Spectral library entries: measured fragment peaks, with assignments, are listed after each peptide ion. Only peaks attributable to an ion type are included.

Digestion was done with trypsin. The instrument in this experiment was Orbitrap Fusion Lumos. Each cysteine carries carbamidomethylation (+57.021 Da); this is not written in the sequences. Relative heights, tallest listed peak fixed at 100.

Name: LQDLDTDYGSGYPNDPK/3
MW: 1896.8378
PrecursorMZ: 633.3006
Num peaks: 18
86.094 27 imm L/I
147.113 14 y1
225.125 18 b2-NH3
242.141 23 b2
244.165 100 y2
327.134 58 internal PND
357.173 14 b3
470.269 12 b4
472.206 14 internal QDLD
473.240 13 y4
553.275 15 y5-NH3
570.284 71 y5
733.345 25 y6
790.370 52 y7
801.370 35 b7
877.405 21 y8
916.444 13 y9-H2O
934.422 16 y9
ID confidence: 99%